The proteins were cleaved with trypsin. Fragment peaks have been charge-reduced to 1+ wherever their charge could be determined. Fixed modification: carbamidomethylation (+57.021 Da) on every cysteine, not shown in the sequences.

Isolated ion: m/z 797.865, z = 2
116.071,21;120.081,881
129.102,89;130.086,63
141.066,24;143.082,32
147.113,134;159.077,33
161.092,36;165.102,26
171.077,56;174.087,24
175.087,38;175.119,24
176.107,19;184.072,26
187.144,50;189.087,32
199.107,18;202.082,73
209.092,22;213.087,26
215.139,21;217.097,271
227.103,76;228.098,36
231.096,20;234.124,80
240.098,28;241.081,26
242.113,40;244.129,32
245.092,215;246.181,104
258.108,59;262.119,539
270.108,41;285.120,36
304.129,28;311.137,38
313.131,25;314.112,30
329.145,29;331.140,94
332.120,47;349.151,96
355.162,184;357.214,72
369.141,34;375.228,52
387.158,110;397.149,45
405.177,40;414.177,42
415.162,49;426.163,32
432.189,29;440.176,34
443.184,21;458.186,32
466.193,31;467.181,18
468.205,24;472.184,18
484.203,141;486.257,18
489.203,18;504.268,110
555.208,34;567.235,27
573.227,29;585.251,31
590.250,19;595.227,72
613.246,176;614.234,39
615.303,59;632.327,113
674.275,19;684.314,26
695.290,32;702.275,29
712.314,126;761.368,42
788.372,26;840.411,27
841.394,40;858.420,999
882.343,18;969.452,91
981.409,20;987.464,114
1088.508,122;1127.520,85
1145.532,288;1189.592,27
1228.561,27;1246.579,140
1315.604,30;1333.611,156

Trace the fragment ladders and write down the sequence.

Since the precursor at m/z 797.865 has charge 2+, its neutral mass is 1593.715 Da.

y ions, from the C-terminus, starting at water plus a proton (19.018):
y1 147.113: +128.095 = K
y2 246.181: +99.068 = V
y3 375.228: +129.047 = E
y4 504.268: +129.040 = E
y5 632.327: +128.059 = Q
y6 761.368: +129.041 = E
y7 858.420: +97.052 = P
y8 987.464: +129.044 = E
y9 1088.508: +101.044 = T
y10 1145.532: +57.024 = G
y11 1246.579: +101.047 = T
y12 1333.611: +87.032 = S
Step from the final y ion to the whole peptide (MH+): 261.11 = a gap consistent with F + N

b series (read from the N-terminus; start 1.007, a proton):
b2 262.119: +261.112 = a gap consistent with F + N
b3 349.151: +87.032 = S

These singly charged ions give only part of the sequence: [261.112 Da]STGTEPEQEEVK.

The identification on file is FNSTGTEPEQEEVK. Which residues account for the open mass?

FN weighs 261.111, for the gap of 261.112.
Whole peptide: calculated 1593.716 Da, measured 1593.715.

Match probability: 99%
Fragment assignments:
y7	858.420
imm(F)	120.081
b2	262.119
y10	1145.532
b2-NH3	245.092
int. PEQ	355.162
int. PEQEE	613.246
y12	1333.611
int. EPEQ	484.203
y11	1246.579
y1	147.113
int. PEQEEV	712.314
y9	1088.508
y8	987.464
y5	632.327
y4	504.268
y2	246.181
b3	349.151
b3-H2O	331.140
y8-H2O	969.452
y1-H2O	129.102
y10-H2O	1127.520
a2	234.124
int. EP	227.103
int. NS	202.082
y3-H2O	357.214
y1-NH3	130.086
y5-NH3	615.303
int. EQ	258.108
int. ST-H2O	171.077
y3	375.228
b3-NH3	332.120
y6	761.368
y7-NH3	841.394
int. ST-CO	161.092
int. TG	159.077
int. ST	189.087
y12-H2O	1315.604
b4-H2O	432.189
int. EQ-H2O	240.098
y7-H2O	840.411
y11-H2O	1228.561
int. NS-H2O	184.072
int. TE-H2O	213.087
int. TG-H2O	141.066
int. NS-CO	174.087
int. EP-H2O	209.092
int. TE	231.096
y4-H2O	486.257
int. EP-CO	199.107